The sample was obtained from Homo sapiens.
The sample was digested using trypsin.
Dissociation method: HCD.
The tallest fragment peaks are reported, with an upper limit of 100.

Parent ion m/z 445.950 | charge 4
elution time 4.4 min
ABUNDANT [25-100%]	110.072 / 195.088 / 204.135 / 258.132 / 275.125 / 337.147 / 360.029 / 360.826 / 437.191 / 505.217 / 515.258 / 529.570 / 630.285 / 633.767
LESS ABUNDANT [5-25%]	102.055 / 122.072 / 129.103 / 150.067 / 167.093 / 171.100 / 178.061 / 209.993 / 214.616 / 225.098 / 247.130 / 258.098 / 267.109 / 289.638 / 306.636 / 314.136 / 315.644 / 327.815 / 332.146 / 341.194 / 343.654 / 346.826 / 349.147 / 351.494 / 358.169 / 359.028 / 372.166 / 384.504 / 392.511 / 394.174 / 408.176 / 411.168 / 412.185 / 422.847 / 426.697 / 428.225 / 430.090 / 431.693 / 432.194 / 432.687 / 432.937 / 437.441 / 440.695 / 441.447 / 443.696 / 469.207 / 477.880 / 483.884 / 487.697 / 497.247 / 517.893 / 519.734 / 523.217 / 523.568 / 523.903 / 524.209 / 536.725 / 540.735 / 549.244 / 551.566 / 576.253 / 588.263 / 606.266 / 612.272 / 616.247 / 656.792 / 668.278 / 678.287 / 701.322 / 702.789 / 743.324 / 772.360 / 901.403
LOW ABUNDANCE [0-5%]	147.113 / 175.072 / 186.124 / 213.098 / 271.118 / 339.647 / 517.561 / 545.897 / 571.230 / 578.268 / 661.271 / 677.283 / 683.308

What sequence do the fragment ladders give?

The precursor, m/z 445.950 with charge state 4+, has neutral mass 1779.771 Da.

y series | from C-terminus | start H2O + H+ (19.018):
y1 147.113: +128.095 = K
y2 204.135: +57.022 = G
y3 341.194: +137.059 = H
y4 428.225: +87.031 = S
y5 515.258: +87.033 = S
y6 630.285: +115.027 = D
y7 701.322: +71.037 = A
y8 772.360: +71.038 = A
y9 901.403: +129.043 = E
From the final y ion to the full peptide (MH+): 879.38 = a stretch of undetermined residues

b series read N-terminus first; origin at a proton (1.007):
b2 195.088: +194.081 = a gap, perhaps G + H
b3 332.146: +137.058 = H
b4 469.207: +137.061 = H
b5 606.266: +137.059 = H
b6 743.324: +137.058 = H

Across the two ladders, b 743.324 to the complement of y 901.403: 137.06 = H

Sequence with mass gaps: (194.081 Da)HHHHHEAADSSHGK.

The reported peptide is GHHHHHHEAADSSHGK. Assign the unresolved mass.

194.081 = GH (calculated 194.080)
Peptide mass: 1779.769 Da (calculated).

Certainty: confident, 99%
Fragment assignments: y1 = 147.113; y2 = 204.135; y3 = 341.194; y3²⁺ = 171.100; y4 = 428.225; y4²⁺ = 214.616; y5 = 515.258; y5²⁺ = 258.132; y6 = 630.285; y6²⁺ = 315.644; y7 = 701.322; y8 = 772.360; y9 = 901.403; y10²⁺ = 519.734; y10³⁺ = 346.826; y11²⁺ = 588.263; y11³⁺ = 392.511; y12²⁺ = 656.792; y13³⁺ = 483.884; y14³⁺ = 529.570; b2 = 195.088; b3 = 332.146; b4 = 469.207; b5 = 606.266; b6 = 743.324; b6²⁺ = 372.166; b7²⁺ = 440.695; b8²⁺ = 505.217; b8³⁺ = 337.147; b9²⁺ = 540.735; b9³⁺ = 360.826; b10²⁺ = 576.253; b10³⁺ = 384.504; b11²⁺ = 633.767; b11³⁺ = 422.847; b12²⁺ = 677.283; y1-H2O = 129.103; y2-H2O = 186.124; y5-H2O = 497.247; y6-H2O = 612.272; y7-H2O = 683.308; b3-H2O = 314.136; b7-H2O²⁺ = 431.693; b12-H2O²⁺ = 668.278; a2 = 167.093; a5 = 578.268; precursor-H2O⁴⁺ = 441.447; int. SS = 175.072; int. SH = 225.098; int. HH-CO = 247.130; int. HE = 267.109; int. HH = 275.125; int. HHH = 412.185; int. HHHH = 549.244; immonium E = 102.055; immonium H = 110.072; b7-H2O²⁺ isotope = 432.194